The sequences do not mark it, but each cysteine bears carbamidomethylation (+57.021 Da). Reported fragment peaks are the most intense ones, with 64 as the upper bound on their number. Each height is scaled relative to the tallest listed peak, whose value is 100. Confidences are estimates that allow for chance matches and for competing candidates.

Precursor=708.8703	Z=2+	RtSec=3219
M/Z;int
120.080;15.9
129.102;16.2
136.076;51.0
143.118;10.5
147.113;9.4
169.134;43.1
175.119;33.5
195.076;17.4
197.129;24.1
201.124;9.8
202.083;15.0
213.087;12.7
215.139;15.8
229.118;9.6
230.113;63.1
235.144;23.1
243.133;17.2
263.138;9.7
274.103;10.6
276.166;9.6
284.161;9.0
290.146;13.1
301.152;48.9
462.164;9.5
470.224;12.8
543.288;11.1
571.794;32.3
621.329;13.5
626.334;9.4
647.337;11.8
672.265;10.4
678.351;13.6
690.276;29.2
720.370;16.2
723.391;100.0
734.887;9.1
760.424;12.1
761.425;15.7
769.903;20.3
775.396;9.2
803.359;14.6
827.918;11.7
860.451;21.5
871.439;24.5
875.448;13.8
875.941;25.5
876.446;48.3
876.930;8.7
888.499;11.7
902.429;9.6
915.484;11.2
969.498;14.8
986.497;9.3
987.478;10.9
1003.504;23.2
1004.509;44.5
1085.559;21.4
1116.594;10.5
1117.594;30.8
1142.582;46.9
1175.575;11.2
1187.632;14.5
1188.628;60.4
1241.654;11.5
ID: TQAIQDILEETR (confidence 0.99)
Mods: none | Molecular formula: C59H101N17O23 | Calculated mass: 1415.7256 Da | Matched intensity: 20% | Bond coverage: 8 of 11 | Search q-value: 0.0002 | Neutral mass: 1415.726 Da | Order not shown by the fragments: T1-Q2, L8-E10
Peaks accounted for:
* 175.119 = y1
* 213.087 = b2-NH3
* 230.113 = b2
* 276.166 = y2
* 301.152 = b3
* 647.337 = y5
* 760.424 = y6
* 875.448 = y7
* 986.497 = y8-NH3
* 1003.504 = y8
* 1116.594 = y9
* 1187.632 = y10

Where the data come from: Protein cleavage by trypsin. Spectra from Orbitrap Exploris 480, fragmentation method HCD.